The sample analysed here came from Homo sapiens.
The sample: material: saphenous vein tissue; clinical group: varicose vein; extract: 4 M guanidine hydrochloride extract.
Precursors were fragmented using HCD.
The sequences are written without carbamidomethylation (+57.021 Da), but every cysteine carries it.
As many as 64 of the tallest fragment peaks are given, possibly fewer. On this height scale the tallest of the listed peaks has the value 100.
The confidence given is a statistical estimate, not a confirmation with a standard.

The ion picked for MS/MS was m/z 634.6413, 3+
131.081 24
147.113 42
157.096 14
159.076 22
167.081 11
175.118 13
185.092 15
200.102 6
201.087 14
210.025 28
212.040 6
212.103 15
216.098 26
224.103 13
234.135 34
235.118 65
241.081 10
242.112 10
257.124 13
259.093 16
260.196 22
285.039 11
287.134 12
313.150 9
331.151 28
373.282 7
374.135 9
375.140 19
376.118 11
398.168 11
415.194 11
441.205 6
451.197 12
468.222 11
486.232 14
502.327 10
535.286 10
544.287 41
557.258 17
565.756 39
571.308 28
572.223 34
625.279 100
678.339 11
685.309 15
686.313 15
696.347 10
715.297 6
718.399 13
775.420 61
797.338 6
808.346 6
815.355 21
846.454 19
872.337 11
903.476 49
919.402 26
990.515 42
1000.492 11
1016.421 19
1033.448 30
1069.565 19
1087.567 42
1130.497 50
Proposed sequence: SAGAQAAEEPSGAGSEELIK (prob. 0.99)
PTMs: none; Mass error: +0.3 ppm; Protein: Caveolae-associated protein 1 (CAVIN1, Q6NZI2); Protein positions: 26-45; Residues whose order the peaks leave open: S1-A2, S15-E16
Ion assignments:
131.081	a2
147.113	y1
157.096	internal PS-CO
159.076	b2
167.081	internal PS-H2O
185.092	internal PS
200.102	internal AQ
201.087	internal AE
216.098	b3
224.103	internal PSG-H2O
241.081	internal EE-H2O
242.112	internal PSG
257.124	internal GAQ
259.093	internal EE
260.196	y2
287.134	b4
313.150	internal PSGA
373.282	y3
398.168	b5-NH3
415.194	b5
468.222	b6-H2O
486.232	b6
502.327	y4
535.286	y11-H2O++
544.287	y11++
557.258	b7
686.313	b8
718.399	y6
775.420	y7
797.338	b9-H2O
815.355	b9
846.454	y8
903.476	y9
990.515	y10
1069.565	y11-H2O
1087.567	y11